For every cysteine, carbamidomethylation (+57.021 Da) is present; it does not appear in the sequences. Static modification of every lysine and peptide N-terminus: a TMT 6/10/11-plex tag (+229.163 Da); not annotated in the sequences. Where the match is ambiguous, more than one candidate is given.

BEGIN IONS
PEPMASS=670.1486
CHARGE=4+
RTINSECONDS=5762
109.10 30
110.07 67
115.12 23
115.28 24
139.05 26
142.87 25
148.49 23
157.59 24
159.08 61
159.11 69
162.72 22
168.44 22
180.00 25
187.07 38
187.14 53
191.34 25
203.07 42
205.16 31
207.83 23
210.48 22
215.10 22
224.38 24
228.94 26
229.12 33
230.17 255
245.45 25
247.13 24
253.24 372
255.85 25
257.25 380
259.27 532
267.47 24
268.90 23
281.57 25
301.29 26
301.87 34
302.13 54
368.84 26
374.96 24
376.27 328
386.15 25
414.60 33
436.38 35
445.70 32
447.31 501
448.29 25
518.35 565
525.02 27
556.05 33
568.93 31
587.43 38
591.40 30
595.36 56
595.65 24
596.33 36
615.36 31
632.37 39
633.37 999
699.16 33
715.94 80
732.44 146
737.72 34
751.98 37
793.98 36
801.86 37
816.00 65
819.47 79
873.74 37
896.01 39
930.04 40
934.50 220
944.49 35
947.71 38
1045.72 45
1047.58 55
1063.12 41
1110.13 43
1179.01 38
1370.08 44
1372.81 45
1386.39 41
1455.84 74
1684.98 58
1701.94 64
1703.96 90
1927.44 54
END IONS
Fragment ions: 376.27 = y1 | 447.31 = y2 | 518.35 = y3 | 633.37 = y4 | 732.44 = y5 | 819.47 = y6 | 934.50 = y7 | 1047.58 = y8 | 587.43 = b1 | 1045.72 = b3 | 715.94 = b7^2 | 816.00 = b9^2 | 615.36 = y4-18 | 591.40 = b5-18^2 | 159.08 = TG internal | 187.07 = DA internal | 203.07 = DS internal | 215.10 = VD internal | 229.12 = LD internal | 302.13 = DSV internal | 386.15 = GPAC internal | 230.17 = intact tag
Potential peptides: {"KKTGPACVTLDSVDAAK": "99%"}
Chemical formula: C106[13C]16H209N25[15N]4O34S; Error: -0.1 ppm; Explained intensity: 52%; Bonds covered: 11 of 16; Residues the ladder does not order: K2-T3, G4-C7, V8-T9

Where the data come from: The sample is from Mytilus galloprovincialis. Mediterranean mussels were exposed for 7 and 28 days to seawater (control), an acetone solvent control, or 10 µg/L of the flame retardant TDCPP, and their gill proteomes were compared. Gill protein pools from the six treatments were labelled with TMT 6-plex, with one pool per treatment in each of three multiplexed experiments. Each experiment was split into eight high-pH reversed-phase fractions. Recorded for this sample: run type: fraction series; material: gills; mixed conditions: control, solvent control (acetone) and TDCPP 10 µg/L at 7 and 28 days; extract: high pH reversed-phase peptide fraction; fraction: fraction 7. Digestion was done with trypsin. Spectra were acquired on LTQ Orbitrap Elite.